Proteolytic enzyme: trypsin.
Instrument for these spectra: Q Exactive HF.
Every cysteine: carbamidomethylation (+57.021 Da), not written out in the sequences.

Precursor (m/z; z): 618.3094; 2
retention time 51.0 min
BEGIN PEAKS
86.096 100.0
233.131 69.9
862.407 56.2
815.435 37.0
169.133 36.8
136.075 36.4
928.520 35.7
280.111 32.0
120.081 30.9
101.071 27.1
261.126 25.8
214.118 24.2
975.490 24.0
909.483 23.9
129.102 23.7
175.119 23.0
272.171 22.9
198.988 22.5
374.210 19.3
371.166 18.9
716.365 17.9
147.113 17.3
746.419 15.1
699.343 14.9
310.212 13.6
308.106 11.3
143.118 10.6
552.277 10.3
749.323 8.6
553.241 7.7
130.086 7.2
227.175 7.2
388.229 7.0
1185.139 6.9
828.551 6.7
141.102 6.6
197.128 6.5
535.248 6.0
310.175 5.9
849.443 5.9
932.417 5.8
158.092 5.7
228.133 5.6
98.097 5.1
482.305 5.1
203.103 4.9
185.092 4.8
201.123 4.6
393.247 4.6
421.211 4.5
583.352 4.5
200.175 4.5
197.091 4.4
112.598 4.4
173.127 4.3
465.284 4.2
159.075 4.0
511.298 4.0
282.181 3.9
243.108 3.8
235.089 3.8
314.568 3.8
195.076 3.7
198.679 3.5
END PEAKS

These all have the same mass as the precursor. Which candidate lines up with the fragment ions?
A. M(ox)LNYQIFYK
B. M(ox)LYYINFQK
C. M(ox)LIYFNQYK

Candidate C, M(ox)LIYFNQYK.

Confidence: 99%
Assigned peaks: 86.096 [Imm-L/I] | 101.071 [Imm-Q] | 120.081 [Imm-F] | 129.102 [y1-H2O] | 130.086 [y1-NH3] | 136.075 [Imm-Y] | 147.113 [y1] | 197.128 [b2-CH4SO] | 227.175 [int(LI)] | 233.131 [a2] | 243.108 [int(NQ)] | 261.126 [b2] | 310.175 [y2] | 310.212 [b3-CH4SO] | 374.210 [b3] | 421.211 [y3-NH3] | 535.248 [y4-NH3] | 552.277 [y4] | 553.241 [int(YFNQ)] | 699.343 [y5] | 862.407 [y6] | 975.490 [y7]
Probably co-isolated: CFIVNVDNVR, 2+, precursor 618.31. Ions: 175.119 [y1] | 308.106 [b2] | 388.229 [y3] | 716.365 [y6] | 815.435 [y7] | 928.520 [y8]